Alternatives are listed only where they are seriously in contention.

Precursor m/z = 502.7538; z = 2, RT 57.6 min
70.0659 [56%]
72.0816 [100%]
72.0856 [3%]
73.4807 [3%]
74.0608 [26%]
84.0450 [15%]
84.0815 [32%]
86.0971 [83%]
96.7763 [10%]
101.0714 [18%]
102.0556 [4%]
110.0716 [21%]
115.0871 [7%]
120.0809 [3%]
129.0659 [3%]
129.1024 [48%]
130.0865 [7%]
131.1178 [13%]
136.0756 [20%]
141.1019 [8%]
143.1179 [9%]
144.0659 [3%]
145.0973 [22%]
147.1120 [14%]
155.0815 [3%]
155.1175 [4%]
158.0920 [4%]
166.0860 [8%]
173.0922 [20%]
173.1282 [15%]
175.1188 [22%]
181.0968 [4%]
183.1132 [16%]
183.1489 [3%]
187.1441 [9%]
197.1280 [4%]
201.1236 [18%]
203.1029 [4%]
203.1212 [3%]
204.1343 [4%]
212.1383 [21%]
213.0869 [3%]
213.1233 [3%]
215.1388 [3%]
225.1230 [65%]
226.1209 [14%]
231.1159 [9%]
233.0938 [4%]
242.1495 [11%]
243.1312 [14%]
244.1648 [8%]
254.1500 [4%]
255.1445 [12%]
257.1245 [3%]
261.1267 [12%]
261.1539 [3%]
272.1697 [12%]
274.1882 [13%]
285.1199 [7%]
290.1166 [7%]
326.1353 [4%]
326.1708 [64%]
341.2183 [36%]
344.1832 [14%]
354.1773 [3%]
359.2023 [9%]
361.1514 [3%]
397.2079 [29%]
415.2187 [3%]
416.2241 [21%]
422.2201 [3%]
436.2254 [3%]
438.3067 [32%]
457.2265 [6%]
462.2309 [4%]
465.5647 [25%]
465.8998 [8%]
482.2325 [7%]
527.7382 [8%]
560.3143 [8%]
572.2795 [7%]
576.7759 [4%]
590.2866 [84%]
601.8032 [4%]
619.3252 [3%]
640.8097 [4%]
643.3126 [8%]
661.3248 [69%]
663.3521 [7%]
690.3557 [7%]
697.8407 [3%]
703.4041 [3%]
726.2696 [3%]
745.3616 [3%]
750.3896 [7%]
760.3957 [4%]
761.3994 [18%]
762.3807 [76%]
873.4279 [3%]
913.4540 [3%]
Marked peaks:
175.12 → y1
272.17 → y2
359.20 → y3
416.22 → y4
590.29 → y6
661.32 → y7
762.38 → y8
144.07 → b1
243.13 → b2
344.18 → b3
415.22 → b4
158.09 → y1-NH3
255.14 → y2-NH3
572.28 → y6-H2O
643.31 → y7-H2O
422.22 → y9-H2O++
225.12 → b2-H2O
326.17 → b3-H2O
397.21 → b4-H2O
215.14 → a2
145.10 → TA-CO internal
155.08 → TA-H2O internal
173.09 → TA internal
173.13 → VT-CO internal
183.11 → VT-H2O internal
201.12 → VT internal
70.07 → imm. P
72.08 → imm. V
74.06 → imm. T
Candidate peptides:
* [Acetyl]-TVTASSGSPR, probability 99%
Modified residues: acetylation on the N-terminus
Formula: C40H69N13O17
Calculated mass: 1003.4934 Da
Mass error: -0.4 ppm
Intensity explained: 53%
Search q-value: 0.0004
Precursor neutral mass: 1003.493 Da
Probable co-eluting peptide: LPQQQYSGHQPPK [z=3] - y1 147.11, y2 244.16, y3 341.22, y6 663.35, y7 750.39, y8 913.45

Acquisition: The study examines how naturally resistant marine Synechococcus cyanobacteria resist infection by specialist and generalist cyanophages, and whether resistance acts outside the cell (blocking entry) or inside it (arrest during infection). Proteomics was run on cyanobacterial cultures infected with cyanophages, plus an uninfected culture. Recorded for this sample: organism: Synechococcus; treatment: cyanophage infection. Proteolysis: trypsin. The instrument was Q Exactive, and the fragmentation method was HCD.